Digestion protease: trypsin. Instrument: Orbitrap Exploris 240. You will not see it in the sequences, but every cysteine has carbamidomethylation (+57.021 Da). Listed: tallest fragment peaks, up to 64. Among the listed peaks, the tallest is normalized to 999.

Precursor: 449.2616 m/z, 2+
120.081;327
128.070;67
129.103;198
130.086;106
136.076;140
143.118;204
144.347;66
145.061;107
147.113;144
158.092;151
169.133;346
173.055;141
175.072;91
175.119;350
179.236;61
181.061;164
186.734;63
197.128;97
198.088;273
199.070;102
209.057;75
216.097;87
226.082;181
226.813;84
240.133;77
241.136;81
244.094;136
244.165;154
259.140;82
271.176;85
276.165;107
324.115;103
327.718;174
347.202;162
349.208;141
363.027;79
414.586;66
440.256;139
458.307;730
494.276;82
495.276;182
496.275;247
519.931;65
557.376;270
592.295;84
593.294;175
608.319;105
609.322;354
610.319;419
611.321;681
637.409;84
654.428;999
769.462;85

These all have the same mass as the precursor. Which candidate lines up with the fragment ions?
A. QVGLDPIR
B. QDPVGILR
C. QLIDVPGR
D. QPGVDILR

B = QDPVGILR.

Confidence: 0.99
Peak identities: 175.119 (y1) | 458.307 (y4) | 557.376 (y5) | 654.428 (y6) | 327.718 (y6²⁺) | 769.462 (y7) | 244.094 (b2) | 610.319 (b6) | 158.092 (y1-NH3) | 271.176 (y2-NH3) | 226.082 (b2-H2O) | 324.115 (b3-NH3) | 593.294 (b6-NH3) | 216.097 (a2) | 440.256 (precursor-H2O²⁺) | 169.133 (internal PV-CO) | 197.128 (internal PV)